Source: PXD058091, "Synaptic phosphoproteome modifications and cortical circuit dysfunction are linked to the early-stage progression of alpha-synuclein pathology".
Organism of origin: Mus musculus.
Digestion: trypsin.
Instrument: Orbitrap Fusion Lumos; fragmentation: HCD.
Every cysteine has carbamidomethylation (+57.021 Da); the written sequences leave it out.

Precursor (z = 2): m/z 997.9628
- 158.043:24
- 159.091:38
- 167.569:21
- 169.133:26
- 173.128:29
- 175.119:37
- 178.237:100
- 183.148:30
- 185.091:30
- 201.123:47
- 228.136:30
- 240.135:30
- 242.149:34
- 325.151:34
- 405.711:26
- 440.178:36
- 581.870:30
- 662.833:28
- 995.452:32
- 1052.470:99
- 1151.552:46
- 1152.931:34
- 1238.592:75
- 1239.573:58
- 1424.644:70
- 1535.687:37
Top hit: ENVDIWSVGCIMGEMVR
P(correct): 90%
Modified residues: only the fixed ones
Molecular formula: C84H135N23O27S3
Monoisotopic mass: 1993.9060 Da
Precursor error: +2.5 ppm
Cleavages seen: 6 of 16
Stretches of unproven order: E1-I5, C10-V16
Labelled peaks:
175.119 y1
995.452 y8
1052.470 y9
1151.552 y10
1238.592 y11
1424.644 y12
325.151 b3-H2O
440.178 b4-H2O
159.091 Imm-W